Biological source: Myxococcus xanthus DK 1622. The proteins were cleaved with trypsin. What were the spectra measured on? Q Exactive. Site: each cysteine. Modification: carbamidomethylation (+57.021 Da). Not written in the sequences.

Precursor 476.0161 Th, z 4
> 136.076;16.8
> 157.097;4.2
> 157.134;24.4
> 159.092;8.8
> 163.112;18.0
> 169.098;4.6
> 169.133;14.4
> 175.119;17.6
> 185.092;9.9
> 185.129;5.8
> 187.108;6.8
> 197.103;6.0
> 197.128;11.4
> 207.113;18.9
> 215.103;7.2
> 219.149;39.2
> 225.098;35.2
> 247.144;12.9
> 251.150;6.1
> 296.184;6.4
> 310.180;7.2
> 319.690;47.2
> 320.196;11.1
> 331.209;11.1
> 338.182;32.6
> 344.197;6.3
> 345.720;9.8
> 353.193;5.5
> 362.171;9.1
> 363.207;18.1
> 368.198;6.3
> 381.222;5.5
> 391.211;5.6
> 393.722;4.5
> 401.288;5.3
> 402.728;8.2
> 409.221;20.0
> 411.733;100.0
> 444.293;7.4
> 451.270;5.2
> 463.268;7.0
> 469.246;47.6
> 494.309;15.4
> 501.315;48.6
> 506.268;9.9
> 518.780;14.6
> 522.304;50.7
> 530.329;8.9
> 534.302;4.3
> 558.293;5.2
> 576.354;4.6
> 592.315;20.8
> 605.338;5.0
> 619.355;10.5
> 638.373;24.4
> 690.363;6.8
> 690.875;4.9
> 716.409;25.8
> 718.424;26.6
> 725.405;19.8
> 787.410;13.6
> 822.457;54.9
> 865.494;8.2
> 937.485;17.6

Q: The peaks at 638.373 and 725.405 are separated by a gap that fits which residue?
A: A residue mass of 87.032, that of serine (S), matches the observed gap of 87.032.

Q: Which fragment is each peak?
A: y1 +R (175.119) | y3 +GV (331.209) | y4 +I (444.293) | y5 +G (501.315) | y6 +H (638.373) | y6++ (319.690) | y7 +S (725.405) | y7++ (363.207) | y8 +P (822.457) | y8++ (411.733) | y9 +D (937.485) | y9++ (469.246) | y10++ +V (518.780) | y11++ +F (592.315) | b2 +AL (185.129) | b4 +SH (409.221) | b5 +L (522.304) | b6 +P (619.355) | b6++ (310.180) | b7 +V (718.424) | b8 +F (865.494) | y8-H2O++ (402.728) | b4-H2O (391.211) | a2 (157.134) | a4 (381.222) | a5 (494.309) | int GV (157.097) | int PV-CO (169.133) | int PS (185.092) | int VD-CO (187.108) | int SH-CO (197.103) | int PV (197.128) | int VD (215.103) | int VF-CO (219.149) | int SH (225.098) | int VF (247.144) | int HL (251.150) | int LSH (338.182) | int PVF (344.197) | int FVD (362.171) | int LSHL (451.270) | int PVFVD (558.293)

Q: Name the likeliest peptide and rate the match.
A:
1. ALSHLPVFVDPSHGIGVR - almost certain, 99%

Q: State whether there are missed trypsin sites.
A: Zero missed sites.

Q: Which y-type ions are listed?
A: y1, y3, y4, y5, y6, y7, y8, y9, y10 and y11.